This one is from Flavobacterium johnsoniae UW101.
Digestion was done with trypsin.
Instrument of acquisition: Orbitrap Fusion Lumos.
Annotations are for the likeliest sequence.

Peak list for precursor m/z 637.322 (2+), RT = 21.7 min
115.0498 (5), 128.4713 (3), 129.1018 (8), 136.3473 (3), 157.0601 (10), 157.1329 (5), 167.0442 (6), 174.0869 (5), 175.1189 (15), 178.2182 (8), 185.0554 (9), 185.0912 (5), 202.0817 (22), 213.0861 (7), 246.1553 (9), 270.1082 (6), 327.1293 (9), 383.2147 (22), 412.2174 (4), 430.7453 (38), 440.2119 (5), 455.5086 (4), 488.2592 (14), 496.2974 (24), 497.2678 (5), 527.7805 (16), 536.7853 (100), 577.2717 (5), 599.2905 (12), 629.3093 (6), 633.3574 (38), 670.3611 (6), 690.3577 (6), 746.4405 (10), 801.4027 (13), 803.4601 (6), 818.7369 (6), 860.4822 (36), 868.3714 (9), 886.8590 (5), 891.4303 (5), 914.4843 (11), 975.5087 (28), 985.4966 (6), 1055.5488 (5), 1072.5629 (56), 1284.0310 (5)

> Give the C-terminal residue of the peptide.
R, arginine.

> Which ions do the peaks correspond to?
y1 175.12 | y2 246.16 | y3 383.21 | y4 496.30 | y5 633.36 | y6 746.44 | y7 803.46 | y8 860.48 | y8++ 430.75 | y9 975.51 | y9++ 488.26 | y10 1072.56 | y10++ 536.79 | b2 202.08 | b9 891.43 | y10-H2O++ 527.78 | b2-NH3 185.06 | a2 174.09 | int(GG) 115.05 | int(PD-CO) 185.09 | int(PD) 213.09 | int(PDG) 270.11 | int(NPD) 327.13 | int(PDGGI) 440.21 | int(PDGGIH) 577.27

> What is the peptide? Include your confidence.
1. SNPDGGIHLHAR 99%

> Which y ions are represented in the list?
y1, y2, y3, y4, y5, y6, y7, y8, y9 and y10.